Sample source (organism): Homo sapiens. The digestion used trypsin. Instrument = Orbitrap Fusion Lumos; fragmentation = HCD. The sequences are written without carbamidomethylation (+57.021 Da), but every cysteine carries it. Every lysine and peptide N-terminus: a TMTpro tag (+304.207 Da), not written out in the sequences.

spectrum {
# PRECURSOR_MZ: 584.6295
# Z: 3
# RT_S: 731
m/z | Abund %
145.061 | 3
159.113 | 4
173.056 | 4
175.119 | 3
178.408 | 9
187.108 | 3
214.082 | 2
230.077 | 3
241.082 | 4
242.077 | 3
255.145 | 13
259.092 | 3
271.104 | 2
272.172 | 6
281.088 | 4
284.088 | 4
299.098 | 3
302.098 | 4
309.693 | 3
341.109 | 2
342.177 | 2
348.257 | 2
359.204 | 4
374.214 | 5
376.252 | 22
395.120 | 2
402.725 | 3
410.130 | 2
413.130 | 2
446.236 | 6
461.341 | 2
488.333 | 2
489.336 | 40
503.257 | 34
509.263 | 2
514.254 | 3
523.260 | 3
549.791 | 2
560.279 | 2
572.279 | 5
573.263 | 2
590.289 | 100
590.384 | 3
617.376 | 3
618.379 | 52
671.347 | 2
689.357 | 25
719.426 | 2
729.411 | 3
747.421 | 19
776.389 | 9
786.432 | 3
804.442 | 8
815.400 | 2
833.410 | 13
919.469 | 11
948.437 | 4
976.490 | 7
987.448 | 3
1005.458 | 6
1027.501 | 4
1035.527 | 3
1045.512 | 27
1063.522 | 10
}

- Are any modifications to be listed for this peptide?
  Modifications to report: none.

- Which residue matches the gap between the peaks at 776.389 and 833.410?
  Observed difference: 57.021. Matching residue: glycine (G). Residue mass: 57.021.

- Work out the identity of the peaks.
  y1 = 175.119 | y2 = 272.172 | y3 = 359.204 | y4 = 446.236 | y5 = 503.257 | y6 = 590.289 | y7 = 689.357 | y8 = 776.389 | y9 = 833.410 | y10 = 948.437 | y11 = 1005.458 | b1 = 376.252 | b2 = 489.336 | b3 = 618.379 | b4 = 747.421 | b5 = 804.442 | b6 = 919.469 | b7 = 976.490 | b8 = 1063.522 | y2-NH3 = 255.145 | y3-NH3 = 342.177 | y6-H2O = 572.279 | y6-NH3 = 573.263 | y7-H2O = 671.347 | y9-H2O = 815.400 | y11-H2O = 987.448 | b4-H2O = 729.411 | b5-H2O = 786.432 | b8-H2O = 1045.512 | a1 = 348.257 | a2 = 461.341 | a3 = 590.384 | a4 = 719.426 | a8 = 1035.527 | internal-GS = 145.061 | internal-SV-CO = 159.113 | internal-GD = 173.056 | internal-SV = 187.108 | internal-GDG = 230.077 | internal-EE-H2O = 241.082 | internal-EE = 259.092 | internal-EGD-H2O = 284.088 | internal-EGD = 302.098

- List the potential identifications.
  ALEEGDGSVSGSSPR (confident, 99%)

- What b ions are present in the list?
  b1, b2, b3, b4, b5, b6, b7 and b8.

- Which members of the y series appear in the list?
  y1, y2, y3, y4, y5, y6, y7, y8, y9, y10 and y11.

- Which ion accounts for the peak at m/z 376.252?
  The peak at m/z 376.252 is b1: the first residue (A), charge 1+.

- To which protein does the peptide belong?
  Formin-binding protein 4 (FNBP4, Q8N3X1), residues 420 to 434.